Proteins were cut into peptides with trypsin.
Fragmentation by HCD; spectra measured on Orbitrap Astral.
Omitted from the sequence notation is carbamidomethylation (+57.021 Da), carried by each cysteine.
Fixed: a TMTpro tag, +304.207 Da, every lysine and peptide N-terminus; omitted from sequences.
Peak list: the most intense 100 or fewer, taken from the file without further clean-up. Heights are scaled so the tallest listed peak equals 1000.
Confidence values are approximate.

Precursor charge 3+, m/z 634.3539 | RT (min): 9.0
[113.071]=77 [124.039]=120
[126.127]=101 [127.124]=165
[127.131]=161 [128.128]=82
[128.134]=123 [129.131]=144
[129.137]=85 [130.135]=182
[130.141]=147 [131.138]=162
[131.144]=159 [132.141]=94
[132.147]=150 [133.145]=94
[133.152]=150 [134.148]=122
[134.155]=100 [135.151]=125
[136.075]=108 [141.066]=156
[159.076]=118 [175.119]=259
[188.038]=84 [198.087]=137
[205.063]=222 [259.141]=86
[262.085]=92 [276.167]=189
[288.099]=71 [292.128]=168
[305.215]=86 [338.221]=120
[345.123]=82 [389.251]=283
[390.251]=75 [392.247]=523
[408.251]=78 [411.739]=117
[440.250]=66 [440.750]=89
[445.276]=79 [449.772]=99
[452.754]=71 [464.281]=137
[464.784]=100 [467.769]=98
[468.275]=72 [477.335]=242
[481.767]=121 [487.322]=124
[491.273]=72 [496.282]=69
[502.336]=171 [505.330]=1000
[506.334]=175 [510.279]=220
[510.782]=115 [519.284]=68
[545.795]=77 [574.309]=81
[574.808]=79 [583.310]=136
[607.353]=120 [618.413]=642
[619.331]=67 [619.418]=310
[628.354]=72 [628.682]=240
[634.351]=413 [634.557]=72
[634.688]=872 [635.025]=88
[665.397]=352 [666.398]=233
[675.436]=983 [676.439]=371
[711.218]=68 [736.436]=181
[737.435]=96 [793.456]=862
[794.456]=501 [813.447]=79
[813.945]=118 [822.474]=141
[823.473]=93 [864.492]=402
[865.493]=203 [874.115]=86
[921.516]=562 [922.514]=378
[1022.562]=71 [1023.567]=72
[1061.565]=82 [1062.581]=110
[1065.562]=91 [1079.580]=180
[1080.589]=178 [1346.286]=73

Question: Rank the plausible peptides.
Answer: {"SIIGM[Oxidation]GTGAGAYILTR": "99%"}

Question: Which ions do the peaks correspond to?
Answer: 126.13 reporter ion, 127.12 reporter ion, 127.13 reporter ion, 128.13 reporter ion, 128.13 reporter ion, 129.13 reporter ion, 129.14 reporter ion, 130.14 reporter ion, 130.14 reporter ion, 131.14 reporter ion, 131.14 reporter ion, 132.14 reporter ion, 132.15 reporter ion, 133.15 reporter ion, 133.15 reporter ion, 134.15 reporter ion, 134.16 reporter ion, 135.15 reporter ion, 136.08 Imm-Y, 141.07 internal GT-H2O, 159.08 internal GT, 175.12 y_1, 205.06 internal GM[Oxidation], 259.14 y_2-NH3, 262.09 internal GM[Oxidation]G, 276.17 y_2, 292.13 internal GAY, 305.22 tag ion, 389.25 y_3, 390.25 y_3 13C, 392.25 b_1, 477.34 a_2, 487.32 b_2-H2O, 502.34 y_4, 505.33 b_2, 506.33 b_2 13C, 618.41 b_3, 619.42 b_3 13C, 628.35 precursor-H2O³⁺, 628.68 precursor-NH3³⁺, 634.35 precursor³⁺, 634.69 precursor³⁺ 13C, 635.03 precursor³⁺ 13C2, 665.40 y_5, 666.40 y_5 13C, 675.44 b_4, 676.44 b_4 13C, 736.44 y_6, 737.44 y_6 13C, 793.46 y_7, 794.46 y_7 13C, 822.47 b_5, 823.47 b_5 13C, 864.49 y_8, 865.49 y_8 13C, 921.52 y_9, 922.51 y_9 13C, 1022.56 y_10, 1023.57 y_10 13C, 1061.57 y_11-H2O, 1079.58 y_11, 1080.59 y_11 13C

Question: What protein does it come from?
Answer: Protein NDRG1 (NDRG1, Q92597), residues 133 to 148.

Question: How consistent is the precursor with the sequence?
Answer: Referenced to the computed m/z of 634.3544, the error is -0.7 ppm.